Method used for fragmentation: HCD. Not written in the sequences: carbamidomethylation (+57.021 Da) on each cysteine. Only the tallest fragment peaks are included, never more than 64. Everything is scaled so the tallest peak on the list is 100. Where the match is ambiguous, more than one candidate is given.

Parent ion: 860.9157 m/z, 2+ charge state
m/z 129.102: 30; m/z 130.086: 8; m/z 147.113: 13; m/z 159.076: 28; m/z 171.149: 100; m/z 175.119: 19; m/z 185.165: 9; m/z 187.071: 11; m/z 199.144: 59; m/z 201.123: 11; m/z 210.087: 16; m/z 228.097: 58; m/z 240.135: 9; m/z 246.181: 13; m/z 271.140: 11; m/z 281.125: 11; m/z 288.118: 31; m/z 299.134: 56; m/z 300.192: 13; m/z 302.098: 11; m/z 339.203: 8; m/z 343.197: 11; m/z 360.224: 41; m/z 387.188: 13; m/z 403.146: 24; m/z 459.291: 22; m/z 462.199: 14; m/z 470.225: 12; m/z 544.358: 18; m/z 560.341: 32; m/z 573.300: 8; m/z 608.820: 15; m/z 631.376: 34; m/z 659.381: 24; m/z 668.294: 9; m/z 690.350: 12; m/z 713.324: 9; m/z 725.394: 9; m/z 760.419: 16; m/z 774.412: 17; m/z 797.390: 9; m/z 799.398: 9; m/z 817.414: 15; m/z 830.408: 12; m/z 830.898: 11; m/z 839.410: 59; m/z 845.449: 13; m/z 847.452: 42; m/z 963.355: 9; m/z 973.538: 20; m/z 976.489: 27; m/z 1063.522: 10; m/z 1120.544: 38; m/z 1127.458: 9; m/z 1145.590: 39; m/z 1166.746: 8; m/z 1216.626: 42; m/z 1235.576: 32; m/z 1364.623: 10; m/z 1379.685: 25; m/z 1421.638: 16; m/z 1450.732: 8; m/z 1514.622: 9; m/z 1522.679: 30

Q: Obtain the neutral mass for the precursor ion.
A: Neutral mass: 1719.817 Da; formula: (m/z − 1.00728) × 2.

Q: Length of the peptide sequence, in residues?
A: The peptide is 17 residues long.

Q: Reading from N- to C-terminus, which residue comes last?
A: Lysine (K).

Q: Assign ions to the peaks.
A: y1 (147.113), y2 (246.181), y3 (360.224), y4 (459.291), y5 (560.341), y6 (631.376), y7 (760.419), y8 (847.452), y9 (976.489), y10 (1063.522), y11 (1120.544), y12 (1235.576), y13 (1364.623), y14 (1421.638), y15 (1522.679), b2 (199.144), b3 (300.192), y1-H2O (129.102), y1-NH3 (130.086), y3-NH3 (343.197), b4-H2O (339.203), a2 (171.149), int. TG (159.076), int. GE (187.071), int. VT (201.123), int. TGE (288.118), int. GED (302.098), int. VTGE (387.188), int. TGED (403.146)

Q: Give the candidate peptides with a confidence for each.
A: VVTGEDGSESEATVNVK
Reliability: confident, 99%

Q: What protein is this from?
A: Neural cell adhesion molecule 1 (NCAM1, P13591), residues 97 to 113.

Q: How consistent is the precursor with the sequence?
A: The mass error is +0.3 ppm, as the calculated m/z is 860.9154.

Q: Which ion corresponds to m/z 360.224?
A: You are looking at y3 at m/z 360.224, which corresponds to the last 3 residues (NVK), charge 1+.

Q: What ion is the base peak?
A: At m/z 171.149: a2, corresponding to the first 2 residues (VV), charge 1+, minus CO.